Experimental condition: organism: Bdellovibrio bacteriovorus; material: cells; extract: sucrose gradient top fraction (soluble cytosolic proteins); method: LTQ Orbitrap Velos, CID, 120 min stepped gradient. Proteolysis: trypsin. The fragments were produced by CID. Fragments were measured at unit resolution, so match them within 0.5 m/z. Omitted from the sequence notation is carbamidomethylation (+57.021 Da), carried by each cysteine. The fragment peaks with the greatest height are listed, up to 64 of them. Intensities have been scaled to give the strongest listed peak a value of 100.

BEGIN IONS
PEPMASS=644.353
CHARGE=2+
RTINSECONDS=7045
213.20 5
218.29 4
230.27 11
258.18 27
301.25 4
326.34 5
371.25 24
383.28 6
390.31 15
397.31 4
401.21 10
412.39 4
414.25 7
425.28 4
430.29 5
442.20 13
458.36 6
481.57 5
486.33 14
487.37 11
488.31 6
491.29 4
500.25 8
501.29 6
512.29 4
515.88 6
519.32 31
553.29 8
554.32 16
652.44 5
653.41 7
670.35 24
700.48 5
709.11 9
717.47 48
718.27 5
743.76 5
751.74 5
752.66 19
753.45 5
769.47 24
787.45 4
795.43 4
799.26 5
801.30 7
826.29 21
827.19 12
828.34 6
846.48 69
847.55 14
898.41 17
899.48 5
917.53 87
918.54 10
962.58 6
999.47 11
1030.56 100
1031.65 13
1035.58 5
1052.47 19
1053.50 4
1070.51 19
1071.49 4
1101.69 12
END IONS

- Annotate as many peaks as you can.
  y2 +KA at 218.29; y4 +TA at 390.31; y5 +E at 519.32; y7 +VV at 717.47; y8 +E at 846.48; y9 +A at 917.53; y10 +L at 1030.56; y10^2 at 515.88; y11 +A at 1101.69; b2 +WA at 258.18; b3 +L at 371.25; b4 +A at 442.20; b6 +EV at 670.35; b7 +V at 769.47; b8 +E at 898.41; b9 +T at 999.47; b10 +A at 1070.51; y7-17 at 700.48; b4-17 at 425.28; b5-18 at 553.29; b5-17 at 554.32; b6-18 at 652.44; a2 at 230.27; a4 at 414.25; y7 13C at 718.27; y8 13C at 847.55; y9 13C at 918.54; y10 13C at 1031.65; b10 13C at 1071.49

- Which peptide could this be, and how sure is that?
  1. WALAEVVETAKA (confidence 99%)

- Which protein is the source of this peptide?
  Small ribosomal subunit protein uS17 (rpsQ, Q6MJ23, Bdellovibrio bacteriovorus), residues 78 to 89.